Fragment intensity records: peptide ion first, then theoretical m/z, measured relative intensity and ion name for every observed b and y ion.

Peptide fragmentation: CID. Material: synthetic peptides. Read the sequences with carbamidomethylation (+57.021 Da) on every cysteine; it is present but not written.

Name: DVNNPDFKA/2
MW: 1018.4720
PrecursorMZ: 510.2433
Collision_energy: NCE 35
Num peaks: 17
215.103 32 b_2
218.150 17 y_2
329.146 11 b_3
346.174 1 y_6^2+
365.218 20 y_3
403.196 45 y_7^2+
443.188 51 b_4
452.730 7 y_8^2+
465.719 40 b_8^2+
480.245 8 y_4
540.241 2 b_5
577.298 69 y_5
655.268 21 b_6
691.341 33 y_6
802.337 33 b_7
805.384 100 y_7
930.432 4 b_8

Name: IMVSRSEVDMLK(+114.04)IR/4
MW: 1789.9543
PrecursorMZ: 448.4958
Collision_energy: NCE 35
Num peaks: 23
175.119 3 y_1
245.132 9 b_2
265.674 3 y_3^2+
288.203 13 y_2
322.216 3 y_4^2+
387.736 13 y_5^2+
431.232 2 b_4
483.261 5 y_11^3+
494.784 2 y_7^2+
501.927 5 b_12^3+
509.255 16 b_9^2+
516.284 100 y_12^3+
530.341 21 y_3
539.621 1 b_13^3+
559.964 41 y_13^3+
574.776 9 b_10^2+
602.821 1 y_9^2+
631.318 3 b_11^2+
643.425 5 y_4
674.365 1 b_6
724.388 1 y_11^2+
774.465 3 y_5
1017.503 2 b_9

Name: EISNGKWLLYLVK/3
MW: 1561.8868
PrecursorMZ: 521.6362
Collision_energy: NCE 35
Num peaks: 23
243.134 3 b_2
246.181 13 y_2
261.668 3 y_4^2+
318.210 15 y_5^2+
330.166 1 b_3
359.265 10 y_3
374.752 20 y_6^2+
408.206 10 b_7^2+
444.209 1 b_4
464.748 7 b_8^2+
467.792 31 y_7^2+
501.230 1 b_5
602.822 1 b_10^2+
617.371 7 y_10^2+
629.325 3 b_6
635.413 100 y_5
659.364 4 b_11^2+
660.887 17 y_11^2+
708.898 2 b_12^2+
717.429 1 y_12^2+
748.497 25 y_6
815.405 1 b_7
934.576 5 y_7

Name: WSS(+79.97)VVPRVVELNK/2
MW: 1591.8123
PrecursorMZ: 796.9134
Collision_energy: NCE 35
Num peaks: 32
261.156 9 y_2
274.119 9 b_2
374.240 17 y_3
429.264 5 y_7^2+
441.117 7 b_3
446.707 5 b_7^2+
477.790 8 y_8^2+
496.242 7 b_8^2+
503.282 11 y_4
527.324 10 y_9^2+
540.185 10 b_4
545.776 3 b_9^2+
576.859 20 y_10^2+
602.351 20 y_5
610.297 8 b_10^2+
639.254 15 b_5
660.358 56 y_11^2+
666.839 60 b_11^2+
701.419 21 y_6
723.861 24 b_12^2+
736.307 12 b_6
857.520 7 y_7
892.408 7 b_7
954.573 100 y_8
991.476 18 b_8
1053.641 36 y_9
1090.545 18 b_9
1152.710 16 y_10
1219.587 15 b_10
1319.708 1 y_11
1332.671 12 b_11
1446.714 3 b_12

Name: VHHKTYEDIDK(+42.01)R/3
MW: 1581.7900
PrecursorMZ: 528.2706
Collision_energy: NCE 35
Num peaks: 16
237.135 23 b_2
345.224 31 y_2
374.194 3 b_3
383.703 3 b_6^2+
448.225 6 b_7^2+
460.251 9 y_3
502.288 3 b_4
505.738 20 b_8^2+
562.280 9 b_9^2+
573.336 6 y_4
605.309 11 y_9^2+
619.794 31 b_10^2+
673.839 100 y_10^2+
688.362 9 y_5
817.405 3 y_6
1081.516 3 y_8

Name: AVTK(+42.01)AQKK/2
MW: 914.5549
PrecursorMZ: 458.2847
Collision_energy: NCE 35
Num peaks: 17
147.113 14 y_1
171.113 12 b_2
257.155 6 b_5^2+
272.160 6 b_3
275.208 7 y_2
321.184 2 b_6^2+
373.232 100 y_6^2+
385.232 3 b_7^2+
403.266 7 y_3
422.766 18 y_7^2+
442.266 11 b_4
474.303 24 y_4
513.303 7 b_5
641.362 7 b_6
644.409 17 y_5
745.457 58 y_6
769.457 6 b_7

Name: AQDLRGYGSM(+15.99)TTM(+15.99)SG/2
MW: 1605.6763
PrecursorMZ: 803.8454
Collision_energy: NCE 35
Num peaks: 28
310.107 25 y_3
315.130 13 b_3
411.154 21 y_4
428.214 4 b_4
512.202 29 y_5
548.248 1 b_10^2+
584.315 74 b_5
590.242 3 y_11^2+
598.772 1 b_11^2+
641.337 47 b_6
646.784 16 y_12^2+
649.296 13 b_12^2+
659.237 26 y_6
704.298 56 y_13^2+
722.813 100 b_13^2+
746.270 29 y_7
766.329 90 b_14^2+
768.327 15 y_14^2+
861.421 54 b_8
948.453 41 b_9
966.354 16 y_9
1023.376 59 y_10
1095.489 85 b_10
1179.477 34 y_11
1196.536 54 b_11
1292.561 19 y_12
1297.584 75 b_12
1407.588 24 y_13

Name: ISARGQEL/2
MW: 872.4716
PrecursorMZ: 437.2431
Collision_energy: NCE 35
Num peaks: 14
132.102 4 y_1
201.123 16 b_2
243.145 22 b_5^2+
261.145 5 y_2
307.174 3 b_6^2+
371.696 68 b_7^2+
380.701 8 y_7^2+
428.262 100 b_4
485.283 2 b_5
602.326 4 y_5
613.342 29 b_6
673.363 43 y_6
742.384 34 b_7
760.395 32 y_7

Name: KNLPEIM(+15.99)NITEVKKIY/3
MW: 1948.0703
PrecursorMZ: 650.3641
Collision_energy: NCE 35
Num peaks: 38
227.145 2 b_4^2+
243.145 4 b_2
295.165 6 y_2
325.715 2 y_5^2+
356.229 14 b_3
390.237 2 y_6^2+
421.726 4 b_7^2+
423.260 11 y_3
440.761 11 y_7^2+
453.282 2 b_4
478.747 6 b_8^2+
497.303 4 y_8^2+
535.289 14 b_9^2+
551.355 9 y_4
554.324 5 y_9^2+
582.325 7 b_5
585.813 7 b_10^2+
627.842 5 y_10^2+
684.384 9 y_11^2+
695.409 11 b_6
699.869 21 b_12^2+
748.905 5 y_12^2+
763.916 9 b_13^2+
779.466 11 y_6
797.431 95 y_13^2+
827.963 21 b_14^2+
842.444 7 b_7
853.974 29 y_14^2+
880.514 42 y_7
884.505 65 b_15^2+
910.995 100 y_15^2+
956.487 13 b_8
993.598 1 y_8
1069.571 5 b_9
1107.641 2 y_9
1170.619 1 b_10
1299.661 2 b_11
1398.730 2 b_12

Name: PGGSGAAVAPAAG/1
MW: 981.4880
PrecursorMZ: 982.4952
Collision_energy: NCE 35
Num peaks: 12
299.135 3 b_4
315.166 2 y_4
386.203 4 y_5
427.194 8 b_6
498.231 14 b_7
597.299 40 b_8
668.336 100 b_9
765.389 5 b_10
771.400 1 y_10
828.421 3 y_11
836.426 22 b_11
907.463 55 b_12

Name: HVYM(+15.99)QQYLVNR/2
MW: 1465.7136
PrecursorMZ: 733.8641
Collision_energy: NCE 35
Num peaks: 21
237.135 28 b_2
289.162 8 y_2
388.230 10 y_3
400.198 6 b_3
501.314 14 y_4
534.269 2 y_8^2+
547.233 4 b_4
615.800 4 y_9^2+
664.378 14 y_5
665.335 10 y_10^2+
675.292 4 b_5
792.436 10 y_6
803.350 8 b_6
920.495 16 y_7
966.414 8 b_7
1067.530 16 y_8
1079.498 10 b_8
1178.566 10 b_9
1230.594 100 y_9
1292.609 4 b_10
1329.662 8 y_10

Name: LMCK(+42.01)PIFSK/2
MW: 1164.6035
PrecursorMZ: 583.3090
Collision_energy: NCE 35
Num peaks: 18
234.145 10 y_2
245.132 8 b_2
296.179 4 y_5^2+
381.213 23 y_3
393.206 5 b_6^2+
405.162 12 b_3
461.247 100 y_7^2+
466.740 6 b_7^2+
494.297 3 y_4
510.256 9 b_8^2+
526.767 50 y_8^2+
575.268 70 b_4
591.350 40 y_5
761.456 26 y_6
785.405 7 b_6
921.486 88 y_7
932.473 13 b_7
1019.505 8 b_8